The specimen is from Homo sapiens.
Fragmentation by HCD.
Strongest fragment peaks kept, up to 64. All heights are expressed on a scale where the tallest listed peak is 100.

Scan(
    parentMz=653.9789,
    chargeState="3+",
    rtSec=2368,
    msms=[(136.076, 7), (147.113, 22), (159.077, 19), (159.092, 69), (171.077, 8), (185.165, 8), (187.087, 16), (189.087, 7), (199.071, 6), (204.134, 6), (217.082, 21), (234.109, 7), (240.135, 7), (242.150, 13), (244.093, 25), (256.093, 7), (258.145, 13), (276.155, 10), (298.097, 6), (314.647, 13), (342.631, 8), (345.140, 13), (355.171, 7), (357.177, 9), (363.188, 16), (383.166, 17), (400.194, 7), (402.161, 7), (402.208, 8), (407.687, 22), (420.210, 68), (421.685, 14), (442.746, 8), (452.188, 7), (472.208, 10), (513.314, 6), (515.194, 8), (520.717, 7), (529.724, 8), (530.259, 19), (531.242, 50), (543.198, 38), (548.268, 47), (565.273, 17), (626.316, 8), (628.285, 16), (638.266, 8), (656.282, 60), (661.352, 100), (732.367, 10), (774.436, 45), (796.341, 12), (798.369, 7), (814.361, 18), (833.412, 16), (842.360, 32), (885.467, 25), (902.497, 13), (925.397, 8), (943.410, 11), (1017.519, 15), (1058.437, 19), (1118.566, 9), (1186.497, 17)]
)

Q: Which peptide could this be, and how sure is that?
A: SGTHC(cam)LWTDQLLQGSEK [98%]

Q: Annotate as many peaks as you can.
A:
- 661.35: y6
- 159.09: immonium W
- 420.21: y4
- 656.28: b6
- 531.24: y5-NH3
- 548.27: y5
- 774.44: y7
- 543.20: b5
- 842.36: b7
- 885.47: y8-NH3
- 244.09: DQ internal
- 147.11: y1
- 217.08: TD internal
- 159.08: GT internal
- 530.26: y5-H2O
- 1058.44: b9
- 814.36: a7
- 383.17: b4
- 1186.50: b10
- 363.19: y3
- 628.29: a6
- 1017.52: y9
- 421.69: b7 2+
- 242.15: QL internal
- 258.15: y2-H2O
- 345.14: TDQ internal
- 902.50: y8
- 943.41: b8
- 276.16: y2
- 472.21: b8 2+
- 1118.57: y10
- 357.18: DQL internal
- 638.27: b6-H2O
- 529.72: b9 2+
- 925.40: b8-H2O
- 442.75: y8-H2O 2+
- 189.09: TD-CO internal
- 355.17: a4
- 520.72: b9-H2O 2+
- 402.16: QGSE internal
- 199.07: TD-H2O internal
- 298.10: HC(cam) internal

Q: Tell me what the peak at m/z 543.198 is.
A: m/z 543.198 is identified as b5, representing the first 5 residues (SGTHC), charge 1+.

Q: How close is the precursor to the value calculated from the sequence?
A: The error is -0.4 ppm relative to the theoretical m/z of 653.9792.

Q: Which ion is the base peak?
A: The peak at m/z 661.352 comes from y6, that is, the last 6 residues (LQGSEK), charge 1+.

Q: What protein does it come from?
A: Metalloproteinase inhibitor 1 (TIMP1, P01033), residues 164 to 180.